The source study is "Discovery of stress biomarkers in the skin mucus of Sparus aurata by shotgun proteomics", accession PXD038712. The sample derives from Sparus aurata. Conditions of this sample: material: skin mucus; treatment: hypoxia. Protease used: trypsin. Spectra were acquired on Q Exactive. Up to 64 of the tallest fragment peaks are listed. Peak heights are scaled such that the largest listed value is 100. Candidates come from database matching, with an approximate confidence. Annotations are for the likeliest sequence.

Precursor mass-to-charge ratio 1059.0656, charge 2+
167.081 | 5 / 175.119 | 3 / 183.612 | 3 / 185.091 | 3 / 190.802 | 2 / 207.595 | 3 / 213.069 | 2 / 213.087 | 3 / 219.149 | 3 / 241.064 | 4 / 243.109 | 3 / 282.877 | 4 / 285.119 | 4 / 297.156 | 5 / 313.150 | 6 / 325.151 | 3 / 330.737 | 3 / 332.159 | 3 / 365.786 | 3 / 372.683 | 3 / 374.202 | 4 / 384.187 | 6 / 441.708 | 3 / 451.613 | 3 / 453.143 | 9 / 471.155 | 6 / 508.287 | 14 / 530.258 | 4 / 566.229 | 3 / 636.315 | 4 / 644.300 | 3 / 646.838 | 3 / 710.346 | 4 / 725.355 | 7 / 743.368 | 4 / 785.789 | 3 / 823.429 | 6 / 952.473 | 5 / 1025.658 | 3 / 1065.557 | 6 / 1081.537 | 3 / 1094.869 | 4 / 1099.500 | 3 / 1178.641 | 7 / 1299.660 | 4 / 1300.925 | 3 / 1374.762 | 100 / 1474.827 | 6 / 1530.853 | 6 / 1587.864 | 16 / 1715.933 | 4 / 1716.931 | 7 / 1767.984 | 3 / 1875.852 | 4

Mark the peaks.
y1 +R (175.119) | y4 +SVF (508.287) | y6 +SD (710.346) | y7 +L (823.429) | y8 +E (952.473) | y9 +L (1065.557) | y10 +L (1178.641) | y12 +PV (1374.762) | y14 +GV (1530.853) | y15 +G (1587.864) | y16 +Q (1715.933) | b6 (530.258) | b8 +GG (644.300) | b9 +V (743.368) | b4-18 (285.119) | b5-18 (384.187) | b9-18 (725.355) | internal-QGG (243.109) | y16 iso1 (1716.931)

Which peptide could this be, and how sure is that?
ASGSVQGGVPVLLELSDSVFR - high, 99%

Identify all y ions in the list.
y1, y4, y6, y7, y8, y9, y10, y12, y14, y15 and y16.